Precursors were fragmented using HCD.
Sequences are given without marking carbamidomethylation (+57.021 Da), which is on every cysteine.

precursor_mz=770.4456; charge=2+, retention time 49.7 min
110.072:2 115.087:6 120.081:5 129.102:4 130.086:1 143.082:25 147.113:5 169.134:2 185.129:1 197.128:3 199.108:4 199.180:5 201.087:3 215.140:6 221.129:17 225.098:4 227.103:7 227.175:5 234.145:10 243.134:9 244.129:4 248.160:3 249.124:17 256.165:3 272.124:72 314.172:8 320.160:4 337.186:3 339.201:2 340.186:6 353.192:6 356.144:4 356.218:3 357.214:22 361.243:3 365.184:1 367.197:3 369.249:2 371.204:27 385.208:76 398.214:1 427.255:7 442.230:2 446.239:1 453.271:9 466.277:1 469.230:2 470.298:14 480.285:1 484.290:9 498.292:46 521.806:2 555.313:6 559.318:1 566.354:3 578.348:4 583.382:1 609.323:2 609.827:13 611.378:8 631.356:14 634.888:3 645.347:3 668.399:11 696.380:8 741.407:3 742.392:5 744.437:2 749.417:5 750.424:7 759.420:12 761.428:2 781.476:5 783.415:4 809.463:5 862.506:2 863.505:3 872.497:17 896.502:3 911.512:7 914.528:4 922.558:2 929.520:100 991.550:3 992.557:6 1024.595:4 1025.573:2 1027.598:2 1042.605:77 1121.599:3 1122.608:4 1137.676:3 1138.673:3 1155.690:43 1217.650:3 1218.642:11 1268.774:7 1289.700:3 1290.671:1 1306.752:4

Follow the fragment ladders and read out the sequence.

The precursor ion at m/z 770.4456 carries charge 2+, so its neutral mass is 1538.877 Da.

Beginning at water plus a proton (19.018), read the y ions from the C-terminus:
y1 147.113: +128.095 = K
y2 234.145: +87.032 = S
y3 371.204: +137.059 = H
y4 484.290: +113.086 = L/I
y5 631.356: +147.066 = F
y6 759.420: +128.064 = Q
y7 872.497: +113.077 = L/I
y8 929.520: +57.023 = G
y9 1042.605: +113.085 = L/I
y10 1155.690: +113.085 = L/I
y11 1268.774: +113.084 = L/I
Remainder from the last y ion to MH+: 271.11 = a gap, perhaps D + R

b fragments, read from the N-terminus, starting with one proton (1.007):
b2 143.082: +142.075 = perhaps A + A
b3 272.124: +129.042 = E
b4 385.208: +113.084 = L/I
b5 498.292: +113.084 = L/I
b6 611.378: +113.086 = L/I
b7 668.399: +57.021 = G
b8 781.476: +113.077 = L/I
b 1306.752: +525.276 = an open gap
Last b ion to whole peptide (MH+, less water): 215.12 = a gap, perhaps K + S

These steps get as far as <gap 142.075>ELLLGLQFLHSK, leaving the gaps open. Read L as L or I.

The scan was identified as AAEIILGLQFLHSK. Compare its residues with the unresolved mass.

142.075 = AA (calculated 142.074)
Its calculated mass is 1538.882 Da, and the precursor gives 1538.877.

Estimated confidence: 0.99
Ions assigned:
147.113 y1
234.145 y2
371.204 y3
484.290 y4
631.356 y5
759.420 y6
872.497 y7
929.520 y8
1042.605 y9
521.806 y9^2
1155.690 y10
578.348 y10^2
1268.774 y11
634.888 y11^2
143.082 b2
272.124 b3
385.208 b4
498.292 b5
611.378 b6
668.399 b7
781.476 b8
1306.752 b12
129.102 y1-H2O
130.086 y1-NH3
353.192 y3-H2O
466.277 y4-H2O
741.407 y6-H2O
742.392 y6-NH3
911.512 y8-H2O
1024.595 y9-H2O
1025.573 y9-NH3
1137.676 y10-H2O
367.197 b4-H2O
480.285 b5-H2O
115.087 a2
244.129 a3
357.214 a4
470.298 a5
583.382 a6
199.180 internal II-CO
201.087 internal AE
215.140 internal EI-CO
225.098 internal HS
227.175 internal II
243.134 internal EI
314.172 internal AEI
356.218 internal EII
427.255 internal AEII
446.239 internal GLQF
110.072 Imm-H
120.081 Imm-F
1138.673 y10-H2O+i